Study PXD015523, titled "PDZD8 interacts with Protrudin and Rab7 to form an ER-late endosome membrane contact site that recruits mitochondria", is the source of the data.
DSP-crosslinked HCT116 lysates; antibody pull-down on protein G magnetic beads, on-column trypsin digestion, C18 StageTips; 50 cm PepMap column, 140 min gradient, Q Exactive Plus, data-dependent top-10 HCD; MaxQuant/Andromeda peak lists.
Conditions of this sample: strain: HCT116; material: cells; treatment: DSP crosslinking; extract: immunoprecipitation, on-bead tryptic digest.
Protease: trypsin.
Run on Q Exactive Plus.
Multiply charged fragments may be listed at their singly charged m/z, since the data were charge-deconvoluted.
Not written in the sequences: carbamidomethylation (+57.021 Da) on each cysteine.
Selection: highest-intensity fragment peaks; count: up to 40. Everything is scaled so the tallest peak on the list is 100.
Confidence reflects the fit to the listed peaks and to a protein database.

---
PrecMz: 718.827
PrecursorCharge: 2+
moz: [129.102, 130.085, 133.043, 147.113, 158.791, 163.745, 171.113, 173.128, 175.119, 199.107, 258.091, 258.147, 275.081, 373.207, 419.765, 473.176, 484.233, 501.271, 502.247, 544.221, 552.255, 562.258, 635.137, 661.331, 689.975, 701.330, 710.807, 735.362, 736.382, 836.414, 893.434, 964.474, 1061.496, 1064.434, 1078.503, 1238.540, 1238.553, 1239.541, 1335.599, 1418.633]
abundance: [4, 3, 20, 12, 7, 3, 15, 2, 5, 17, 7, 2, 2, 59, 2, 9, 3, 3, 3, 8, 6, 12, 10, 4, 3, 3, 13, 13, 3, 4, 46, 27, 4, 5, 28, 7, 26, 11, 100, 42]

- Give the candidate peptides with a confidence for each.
  * TPCNAGTFSQPEK - 99%

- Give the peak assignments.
  147.113: y1, 373.207: y3, 501.271: y4, 735.362: y6, 836.414: y7, 893.434: y8, 964.474: y9, 1078.503: y10, 1238.553: y11, 1335.599: y12, 199.107: b2, 473.176: b4, 544.221: b5, 1064.434: b10, 129.102: y1-H2O, 130.085: y1-NH3, 258.147: y2-H2O, 484.233: y4-NH3, 1061.496: y10-NH3, 171.113: a2, 258.091: int PC, 275.081: int CN, 133.043: imm C(cam)

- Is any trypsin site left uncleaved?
  Zero missed sites.

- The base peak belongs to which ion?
  What appears at m/z 1335.599 is y12, namely the last 12 residues (PCNAGTFSQPEK), charge 1+.

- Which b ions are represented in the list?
  b2, b4, b5 and b10.

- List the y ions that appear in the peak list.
  y1, y3, y4, y6, y7, y8, y9, y10, y11 and y12.